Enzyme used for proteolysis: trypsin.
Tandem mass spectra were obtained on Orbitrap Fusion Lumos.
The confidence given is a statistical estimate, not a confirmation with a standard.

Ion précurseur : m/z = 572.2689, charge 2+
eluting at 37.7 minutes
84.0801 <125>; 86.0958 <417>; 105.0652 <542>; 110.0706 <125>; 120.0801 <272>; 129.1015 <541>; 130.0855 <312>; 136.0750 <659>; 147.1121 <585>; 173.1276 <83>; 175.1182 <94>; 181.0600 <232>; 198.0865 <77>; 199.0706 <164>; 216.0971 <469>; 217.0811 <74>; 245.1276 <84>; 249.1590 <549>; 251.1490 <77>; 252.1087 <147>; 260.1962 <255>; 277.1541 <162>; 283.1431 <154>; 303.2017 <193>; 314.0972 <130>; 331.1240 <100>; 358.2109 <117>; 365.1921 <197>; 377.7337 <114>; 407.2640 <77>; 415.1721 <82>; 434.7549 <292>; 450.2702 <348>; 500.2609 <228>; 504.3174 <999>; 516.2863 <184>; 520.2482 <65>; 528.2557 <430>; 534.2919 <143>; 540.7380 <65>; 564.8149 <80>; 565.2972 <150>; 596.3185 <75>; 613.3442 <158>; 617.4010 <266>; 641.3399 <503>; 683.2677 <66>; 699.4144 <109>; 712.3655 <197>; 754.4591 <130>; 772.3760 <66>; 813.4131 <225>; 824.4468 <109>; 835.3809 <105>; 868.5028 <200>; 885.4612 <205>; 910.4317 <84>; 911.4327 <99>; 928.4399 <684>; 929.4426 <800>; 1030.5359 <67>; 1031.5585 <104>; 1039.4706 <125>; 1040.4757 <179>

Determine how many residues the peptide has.
10 residues long.

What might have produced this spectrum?
SQDTFDFGVK
Estimated confidence: firm
Could also be: none

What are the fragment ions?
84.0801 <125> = immonium K-17; 86.0958 <417> = unknown; 105.0652 <542> = unknown; 110.0706 <125> = unknown; 120.0801 <272> = immonium F; 129.1015 <541> = y1-18; 130.0855 <312> = y1-17; 136.0750 <659> = unknown; 147.1121 <585> = y1; 173.1276 <83> = unknown; 175.1182 <94> = unknown; 181.0600 <232> = unknown; 198.0865 <77> = b2-18; 199.0706 <164> = b2-17; 216.0971 <469> = b2; 217.0811 <74> = unknown; 245.1276 <84> = unknown; 249.1590 <549> = unknown; 251.1490 <77> = unknown; 252.1087 <147> = unknown; 260.1962 <255> = unknown; 277.1541 <162> = unknown; 283.1431 <154> = unknown; 303.2017 <193> = y3; 314.0972 <130> = b3-17; 331.1240 <100> = b3; 358.2109 <117> = unknown; 365.1921 <197> = unknown; 377.7337 <114> = unknown; 407.2640 <77> = unknown; 415.1721 <82> = unknown; 434.7549 <292> = unknown; 450.2702 <348> = y4; 500.2609 <228> = unknown; 504.3174 <999> = unknown; 516.2863 <184> = unknown; 520.2482 <65> = unknown; 528.2557 <430> = unknown; 534.2919 <143> = unknown; 540.7380 <65> = unknown; 564.8149 <80> = unknown; 565.2972 <150> = y5; 596.3185 <75> = unknown; 613.3442 <158> = unknown; 617.4010 <266> = unknown; 641.3399 <503> = unknown; 683.2677 <66> = unknown; 699.4144 <109> = unknown; 712.3655 <197> = y6; 754.4591 <130> = unknown; 772.3760 <66> = unknown; 813.4131 <225> = y7; 824.4468 <109> = unknown; 835.3809 <105> = unknown; 868.5028 <200> = unknown; 885.4612 <205> = unknown; 910.4317 <84> = y8-18; 911.4327 <99> = unknown; 928.4399 <684> = y8; 929.4426 <800> = y8 13C; 1030.5359 <67> = unknown; 1031.5585 <104> = unknown; 1039.4706 <125> = y9-17; 1040.4757 <179> = unknown
Further peaks fit a co-eluting peptide: LYNHIPFLK, charge 2, m/z 572.83; its peaks: 260.1962 is y2, 277.1541 is b2, 407.2640 is y3, 504.3174 is y4, 528.2557 is b4, 617.4010 is y5, 641.3399 is b5, 754.4591 is y6, 868.5028 is y7, 885.4612 is b7, 1031.5585 is y8